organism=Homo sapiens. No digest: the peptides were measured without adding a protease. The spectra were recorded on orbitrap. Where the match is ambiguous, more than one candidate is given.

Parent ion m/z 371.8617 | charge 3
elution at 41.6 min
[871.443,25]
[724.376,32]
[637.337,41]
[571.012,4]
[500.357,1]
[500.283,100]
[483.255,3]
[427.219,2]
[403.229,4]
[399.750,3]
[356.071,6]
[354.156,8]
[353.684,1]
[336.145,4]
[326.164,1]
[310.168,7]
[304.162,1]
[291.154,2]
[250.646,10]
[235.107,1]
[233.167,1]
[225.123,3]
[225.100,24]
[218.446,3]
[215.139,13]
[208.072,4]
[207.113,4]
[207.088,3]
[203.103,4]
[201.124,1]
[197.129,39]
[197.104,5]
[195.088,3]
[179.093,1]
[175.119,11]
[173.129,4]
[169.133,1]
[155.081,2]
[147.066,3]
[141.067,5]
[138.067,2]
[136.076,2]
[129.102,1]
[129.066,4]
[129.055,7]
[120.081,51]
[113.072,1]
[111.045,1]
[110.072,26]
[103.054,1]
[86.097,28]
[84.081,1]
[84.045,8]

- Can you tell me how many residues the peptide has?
  It contains 9 residues.

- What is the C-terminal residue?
  Arginine, i.e. R.

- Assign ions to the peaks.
  175.119 → y1+
304.162 → y2+
403.229 → y3+
500.283 → y4+
250.646 → y4++
637.337 → y5+
724.376 → y6+
871.443 → y7+
291.154 → y7+++
483.255 → y4-NH3+
310.168 → y5-H2O++
353.684 → y6-H2O++
427.219 → y7-H2O++
225.123 → b2-H2O+
215.139 → a2+
169.133 → int. PV-CO
197.104 → int. SH-CO
197.129 → int. PV
207.088 → int. SH-H2O
207.113 → int. FS-CO
225.100 → int. SH
235.107 → int. FS
84.045 → imm E-H2O
86.097 → imm L/I
110.072 → imm H
120.081 → imm F

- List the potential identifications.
  ELFSHPVER
Estimated confidence: very strong